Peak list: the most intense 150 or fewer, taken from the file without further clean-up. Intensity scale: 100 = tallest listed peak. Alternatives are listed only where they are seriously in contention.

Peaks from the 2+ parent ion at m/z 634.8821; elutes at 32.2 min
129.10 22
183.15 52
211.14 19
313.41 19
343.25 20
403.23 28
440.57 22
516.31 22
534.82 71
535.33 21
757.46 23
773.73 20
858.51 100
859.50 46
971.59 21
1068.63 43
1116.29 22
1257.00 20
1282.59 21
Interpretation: LSPITQILVER
Match confidence: 99%
Also possible: n/a
Modifications: none
Precursor mass error: -0.3 ppm
Cleavages seen: 6 of 10
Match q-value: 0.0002
Protein match: Carbamoyl phosphate synthase large chain (carB, A0A4V1GM06)
Residues: 198-208
Neutral mass: 1267.750 Da
Peak identities: 183.15 PI-CO internal, 211.14 PI internal, 403.23 y3, 516.31 y4, 534.82 y9++, 535.33 y9++ 13C, 757.46 y6, 858.51 y7, 971.59 y8, 1068.63 y9

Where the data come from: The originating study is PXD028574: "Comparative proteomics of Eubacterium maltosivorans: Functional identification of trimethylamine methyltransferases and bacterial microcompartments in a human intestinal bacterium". The sample comes from Eubacterium maltosivorans. Sample conditions: material: cells; medium: basal medium with 2.5 g/L peptone and 2.5 g/L yeast extract; time: late exponential phase. Protein cleavage by trypsin. Instrument used: Orbitrap Exploris 480. Fragmentation used: HCD.